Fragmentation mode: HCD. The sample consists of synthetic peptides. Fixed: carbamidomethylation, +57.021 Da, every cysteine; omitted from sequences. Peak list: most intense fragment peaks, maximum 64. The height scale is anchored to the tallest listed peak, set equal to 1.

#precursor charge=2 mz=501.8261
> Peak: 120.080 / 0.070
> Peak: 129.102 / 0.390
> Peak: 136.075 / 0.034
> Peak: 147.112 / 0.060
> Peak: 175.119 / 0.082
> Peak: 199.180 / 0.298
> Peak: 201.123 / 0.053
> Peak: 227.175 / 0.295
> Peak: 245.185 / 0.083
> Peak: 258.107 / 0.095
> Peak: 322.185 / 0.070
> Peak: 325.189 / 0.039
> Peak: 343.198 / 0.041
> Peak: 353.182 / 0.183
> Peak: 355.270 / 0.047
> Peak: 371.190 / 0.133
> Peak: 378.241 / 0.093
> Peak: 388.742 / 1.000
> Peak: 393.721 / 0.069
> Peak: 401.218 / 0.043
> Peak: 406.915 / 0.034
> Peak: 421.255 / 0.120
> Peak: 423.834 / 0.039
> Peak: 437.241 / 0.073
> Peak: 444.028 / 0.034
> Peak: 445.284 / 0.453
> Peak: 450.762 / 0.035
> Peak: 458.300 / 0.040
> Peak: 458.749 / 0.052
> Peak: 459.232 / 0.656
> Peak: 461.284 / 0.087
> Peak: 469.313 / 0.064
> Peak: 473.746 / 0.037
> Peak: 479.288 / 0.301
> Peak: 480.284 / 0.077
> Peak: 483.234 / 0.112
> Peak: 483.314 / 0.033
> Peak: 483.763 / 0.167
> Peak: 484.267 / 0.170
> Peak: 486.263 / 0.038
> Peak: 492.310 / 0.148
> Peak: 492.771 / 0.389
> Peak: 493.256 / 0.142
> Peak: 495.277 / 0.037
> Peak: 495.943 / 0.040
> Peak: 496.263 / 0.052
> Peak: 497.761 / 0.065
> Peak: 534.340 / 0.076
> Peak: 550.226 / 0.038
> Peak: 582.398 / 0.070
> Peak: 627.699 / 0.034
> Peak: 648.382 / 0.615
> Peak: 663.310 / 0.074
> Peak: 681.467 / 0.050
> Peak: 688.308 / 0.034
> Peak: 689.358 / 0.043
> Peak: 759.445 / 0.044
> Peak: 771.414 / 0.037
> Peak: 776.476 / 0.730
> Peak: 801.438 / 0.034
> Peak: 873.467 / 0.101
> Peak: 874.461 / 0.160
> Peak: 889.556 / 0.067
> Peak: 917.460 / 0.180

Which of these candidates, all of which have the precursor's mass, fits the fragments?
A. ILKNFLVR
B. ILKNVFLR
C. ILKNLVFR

Best fit: C

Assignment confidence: very strong, 99%
Labelled peaks: y6^2 (388.742), y6 (776.476), y5 (648.382), y7^2 (445.284), a2 (199.180), b2 (227.175), y3 (421.255), y1 (175.119), y4 (534.340), y2 (322.185), b5 (582.398), imm. F (120.080), y7 (889.556), b4 (469.313), b6 (681.467), b3 (355.270), y6-NH3 (759.445)